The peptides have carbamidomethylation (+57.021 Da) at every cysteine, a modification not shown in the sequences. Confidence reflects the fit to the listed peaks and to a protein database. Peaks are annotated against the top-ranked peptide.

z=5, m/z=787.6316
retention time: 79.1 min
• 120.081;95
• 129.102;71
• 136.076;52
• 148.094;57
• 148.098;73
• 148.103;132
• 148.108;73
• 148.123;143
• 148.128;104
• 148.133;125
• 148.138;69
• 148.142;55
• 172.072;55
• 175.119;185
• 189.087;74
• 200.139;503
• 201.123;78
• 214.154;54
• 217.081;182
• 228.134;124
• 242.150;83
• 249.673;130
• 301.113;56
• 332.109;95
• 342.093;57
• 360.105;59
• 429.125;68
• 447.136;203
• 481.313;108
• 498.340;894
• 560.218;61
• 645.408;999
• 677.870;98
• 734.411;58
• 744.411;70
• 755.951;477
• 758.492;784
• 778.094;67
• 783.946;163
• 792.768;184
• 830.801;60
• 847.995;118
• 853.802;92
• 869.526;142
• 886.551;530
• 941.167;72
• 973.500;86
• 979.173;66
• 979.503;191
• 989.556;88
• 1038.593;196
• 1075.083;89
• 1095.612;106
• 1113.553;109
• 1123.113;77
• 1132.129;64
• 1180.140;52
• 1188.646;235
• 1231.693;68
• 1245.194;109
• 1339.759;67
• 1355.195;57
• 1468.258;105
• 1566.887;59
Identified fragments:
mz,ion
175.12,y1
498.34,y4
249.67,y4++
645.41,y5
758.49,y6
886.55,y7
228.13,b2
1113.55,b10
677.87,b12++
734.41,b13++
1566.89,b14
783.95,b14++
848.00,b15++
1038.59,b19++
1095.61,b20++
1188.65,b22++
792.77,b22+++
1245.19,b23++
1468.26,b27++
979.17,b27+++
481.31,y4-NH3
869.53,y7-NH3
1180.14,b22-NH3++
200.14,a2
172.07,NG internal
189.09,SE-CO internal
201.12,IS internal
214.15,IQ-CO internal
217.08,SE internal
242.15,IQ internal
301.11,NGE internal
332.11,SED internal
342.09,EDD-H2O internal
360.11,EDD internal
447.14,SEDD internal
120.08,immonium F
979.50,b27+++ isotope
Best hit: NISDDLRALDKLIVKPNAVNGELSEDDIQLFPLLR (very strong)
Mods: none; Theoretical neutral mass: 3933.1211 Da; Precursor error: +0.1 ppm; Cleavages seen: 16 of 34; Taxon: Escherichia coli; Measured neutral mass: 3933.122 Da; Residues the ladder does not order: N1-I2, S3-D10, K11-L12, P16-V19, G21-E22, S24-D27, P32-L34

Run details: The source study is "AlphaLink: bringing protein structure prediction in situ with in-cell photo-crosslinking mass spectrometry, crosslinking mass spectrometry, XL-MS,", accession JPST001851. Species: Escherichia coli. Photo-leucine labelled E. coli UV-crosslinked in cells; membrane enrichment, SDS-PAGE in-gel trypsin digestion, SCX then SEC fractionation; C18 nanoLC on Orbitrap Fusion Lumos, DDA, decision-tree HCD, Orbitrap MS2. Sample conditions: run type: fraction series; strain: K12; material: cells; treatment: photo-leucine labelling and in-cell UV crosslinking; dose: 0.75 mM photo-leucine; time: 22 h growth; medium: M9 minimal medium with 0.2% glucose; extract: membrane fraction, crosslinked peptides enriched by SCX and SEC; fraction: SCX20_SEC6. Proteins were proteolysed with trypsin. Spectrometer: Orbitrap Fusion Lumos.